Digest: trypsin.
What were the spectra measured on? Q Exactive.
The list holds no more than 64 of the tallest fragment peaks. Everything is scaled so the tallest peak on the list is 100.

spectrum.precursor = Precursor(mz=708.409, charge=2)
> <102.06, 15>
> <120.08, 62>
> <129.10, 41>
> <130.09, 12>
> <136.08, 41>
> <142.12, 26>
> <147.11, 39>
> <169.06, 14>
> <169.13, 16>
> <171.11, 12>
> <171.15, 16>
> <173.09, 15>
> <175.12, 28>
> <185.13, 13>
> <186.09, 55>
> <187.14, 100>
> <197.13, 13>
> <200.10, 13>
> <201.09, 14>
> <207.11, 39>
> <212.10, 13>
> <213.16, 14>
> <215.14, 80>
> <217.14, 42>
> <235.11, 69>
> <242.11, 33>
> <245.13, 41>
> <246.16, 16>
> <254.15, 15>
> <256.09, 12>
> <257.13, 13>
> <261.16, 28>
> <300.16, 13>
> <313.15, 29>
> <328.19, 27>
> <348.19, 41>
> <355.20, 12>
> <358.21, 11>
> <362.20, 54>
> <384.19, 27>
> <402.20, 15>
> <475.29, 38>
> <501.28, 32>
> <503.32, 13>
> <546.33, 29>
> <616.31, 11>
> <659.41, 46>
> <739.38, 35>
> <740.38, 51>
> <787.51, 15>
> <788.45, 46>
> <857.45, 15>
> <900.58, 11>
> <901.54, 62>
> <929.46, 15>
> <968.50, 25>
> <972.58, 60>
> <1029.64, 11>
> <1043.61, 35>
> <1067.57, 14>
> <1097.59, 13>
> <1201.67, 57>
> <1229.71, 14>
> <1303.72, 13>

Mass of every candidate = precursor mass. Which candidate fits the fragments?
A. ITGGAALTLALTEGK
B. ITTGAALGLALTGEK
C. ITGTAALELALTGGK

C
Matched b and y ions stand at 3 for A, 7 for B and 12 for C.

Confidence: very high, 99%
Explained peaks: 187.14 is a2, 215.14 is b2, 901.54 is y9, 972.58 is y10, 1201.67 is y13, 362.20 is y4, 788.45 is y8, 659.41 is y7, 129.10 is y1-H2O, 147.11 is y1, 475.29 is y5, 1043.61 is y11, 546.33 is y6, 261.16 is y3, 102.06 is immonium E, 254.15 is b3-H2O, 197.13 is b2-H2O, 130.09 is y1-NH3, 355.20 is b4-H2O